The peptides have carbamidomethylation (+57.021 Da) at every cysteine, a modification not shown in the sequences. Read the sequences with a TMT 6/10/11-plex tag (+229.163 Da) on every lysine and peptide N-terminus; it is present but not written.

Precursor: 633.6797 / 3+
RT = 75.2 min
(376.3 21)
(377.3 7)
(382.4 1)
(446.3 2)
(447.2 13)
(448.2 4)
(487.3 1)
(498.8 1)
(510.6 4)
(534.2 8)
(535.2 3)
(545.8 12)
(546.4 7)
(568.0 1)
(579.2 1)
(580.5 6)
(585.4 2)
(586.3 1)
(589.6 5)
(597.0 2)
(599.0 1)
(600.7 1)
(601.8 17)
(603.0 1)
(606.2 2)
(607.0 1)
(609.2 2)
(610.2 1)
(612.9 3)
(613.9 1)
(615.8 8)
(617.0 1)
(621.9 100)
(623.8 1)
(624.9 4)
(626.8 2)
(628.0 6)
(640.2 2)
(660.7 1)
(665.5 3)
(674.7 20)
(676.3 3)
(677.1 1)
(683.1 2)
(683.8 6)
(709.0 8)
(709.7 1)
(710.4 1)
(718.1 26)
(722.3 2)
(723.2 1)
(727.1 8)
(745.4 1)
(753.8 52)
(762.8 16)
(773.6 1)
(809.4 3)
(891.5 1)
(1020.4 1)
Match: FEGLSQQASTSSAK
How sure: 0.99
Modifications: only the fixed ones | Chemical formula: C76[13C]8H137N19[15N]2O28 | Calculated monoisotopic mass: 1898.0151 Da | Precursor error: +1.1 ppm | Cleavages seen: 5 of 13 | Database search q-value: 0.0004 | Taxon: Mus musculus | Order not shown by the fragments: F1-L4, S5-A8, S9-S11
Assigned peaks: y1 at 376.3, y2 at 447.2, y3 at 534.2, y6 at 809.4, b4 at 676.3, b8++ at 545.8, b13++ at 762.8, b12-H2O++ at 718.1, b11-H2O++ or b11-NH3++ at 674.7, y2 13C at 448.2, b4 13C at 677.1

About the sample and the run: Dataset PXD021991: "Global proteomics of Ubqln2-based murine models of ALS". The study's record names Homo sapiens and Mus musculus. The sample: material: hippocampus; tmt channels: Ubqln2 knockout and wild type littermates mixed; method: TMT10-plex SPS-MS3, Orbitrap Fusion; fraction: 10. Proteins were subjected to digestion with trypsin. MS2 fragmentation method: CID. The fragment scans are low resolution (about ±0.5 m/z).